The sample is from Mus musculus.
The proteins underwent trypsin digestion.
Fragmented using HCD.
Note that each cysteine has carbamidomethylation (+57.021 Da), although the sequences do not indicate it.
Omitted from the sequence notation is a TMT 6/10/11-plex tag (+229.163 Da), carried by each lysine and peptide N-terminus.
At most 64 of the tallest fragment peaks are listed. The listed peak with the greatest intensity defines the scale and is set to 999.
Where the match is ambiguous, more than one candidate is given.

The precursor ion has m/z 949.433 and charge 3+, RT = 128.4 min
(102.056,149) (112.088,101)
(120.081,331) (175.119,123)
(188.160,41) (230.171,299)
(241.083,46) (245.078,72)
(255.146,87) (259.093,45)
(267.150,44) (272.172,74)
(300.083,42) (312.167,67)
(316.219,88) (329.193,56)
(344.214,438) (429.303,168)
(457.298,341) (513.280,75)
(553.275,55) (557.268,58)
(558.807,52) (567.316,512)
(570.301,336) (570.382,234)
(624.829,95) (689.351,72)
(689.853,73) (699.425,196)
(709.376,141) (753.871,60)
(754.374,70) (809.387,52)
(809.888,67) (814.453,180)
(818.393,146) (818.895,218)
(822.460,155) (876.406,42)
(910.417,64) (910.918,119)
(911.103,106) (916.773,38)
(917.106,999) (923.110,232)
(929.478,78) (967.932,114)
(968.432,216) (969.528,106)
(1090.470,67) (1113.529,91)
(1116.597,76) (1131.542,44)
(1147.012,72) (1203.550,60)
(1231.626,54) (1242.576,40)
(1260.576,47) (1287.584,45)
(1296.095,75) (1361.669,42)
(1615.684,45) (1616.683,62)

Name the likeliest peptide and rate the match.
NLLEDDS(ph)DEEEDFFLRGPSGPR (99%)

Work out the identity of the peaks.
{"immonium E": 102.056, "immonium R-NH3": 112.088, "immonium F": 120.081, "y1": 175.119, "cleaved tag": 230.171, "int EE-H2O": 241.083, "int ED": 245.078, "y2-NH3": 255.146, "int EE": 259.093, "y2": 272.172, "y3-NH3": 312.167, "a1": 316.219, "y3": 329.193, "b1": 344.214, "a2": 429.303, "b2": 457.298, "y5": 513.280, "y6-NH3": 553.275, "y10-NH3++": 558.807, "y10++": 567.316, "y6": 570.301, "b3": 570.382, "y11++": 624.829, "y12++": 689.351, "y12++ 13C": 689.853, "b4": 699.425, "y7-NH3": 709.376, "y13++": 753.871, "y13++ 13C": 754.374, "y14-H2O++": 809.387, "y14-NH3++": 809.888, "b5": 814.453, "y14++": 818.393, "y14++ 13C": 818.895, "y8-NH3": 822.460, "y16-H3PO4++": 910.417, "y16-H3PO4++ 13C": 910.918, "parent-H3PO4+++": 916.773, "b6": 929.478, "y17-H3PO4++": 967.932, "y17-H3PO4++ 13C": 968.432, "y9-NH3": 969.528, "b8-H3PO4": 1113.529, "y10-NH3": 1116.597, "y11-NH3": 1231.626, "b9-H3PO4": 1242.576, "b12-H3PO4": 1615.684, "b12-H3PO4 13C": 1616.683}

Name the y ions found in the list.
y1, y2, y3, y5, y6, y10, y11, y12, y13 and y14.

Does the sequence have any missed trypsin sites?
1 missed, following R16.